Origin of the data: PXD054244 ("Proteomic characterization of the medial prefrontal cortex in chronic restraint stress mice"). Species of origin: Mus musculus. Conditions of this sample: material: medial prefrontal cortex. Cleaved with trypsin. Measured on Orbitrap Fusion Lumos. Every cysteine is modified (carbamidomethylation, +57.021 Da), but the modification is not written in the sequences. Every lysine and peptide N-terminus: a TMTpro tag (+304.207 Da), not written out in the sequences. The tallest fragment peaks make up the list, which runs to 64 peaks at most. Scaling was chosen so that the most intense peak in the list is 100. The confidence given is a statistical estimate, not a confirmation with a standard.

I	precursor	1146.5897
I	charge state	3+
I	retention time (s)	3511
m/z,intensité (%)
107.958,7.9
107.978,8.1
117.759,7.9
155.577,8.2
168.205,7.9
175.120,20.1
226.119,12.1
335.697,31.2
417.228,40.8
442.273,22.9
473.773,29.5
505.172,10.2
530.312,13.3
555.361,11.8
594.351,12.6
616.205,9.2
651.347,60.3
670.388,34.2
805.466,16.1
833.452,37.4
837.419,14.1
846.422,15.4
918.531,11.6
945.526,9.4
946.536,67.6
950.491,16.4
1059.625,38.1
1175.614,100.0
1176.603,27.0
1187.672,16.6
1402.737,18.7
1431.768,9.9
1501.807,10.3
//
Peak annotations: 175.120 is y1 | 226.119 is y3++ | 651.347 is y5 | 837.419 is y7 | 950.491 is y8 | 1175.614 is y10 | 1402.737 is y12 | 1501.807 is y13 | 442.273 is b1 | 555.361 is b2 | 670.388 is b3 | 335.697 is b3++ | 833.452 is b4 | 417.228 is b4++ | 946.536 is b5 | 473.773 is b5++ | 1059.625 is b6 | 530.312 is b6++ | 1187.672 is b7 | 594.351 is b7++ | 846.422 is b11++ | 505.172 is int. CTNE
Assignment: HLDYLIQCTNEMNVNIPQLADSLFER
Probability correct: 0.90
Not ruled out: none close
Modifications: only the fixed ones
Molecular formula: C144[13C]7H238N38[15N]2O47S2
Precursor error: +11.4 ppm
Order taken from the database: C8-E11, M12-N13, N15-I16, P17-Q18, A20-D21, S22-L23, F24-E25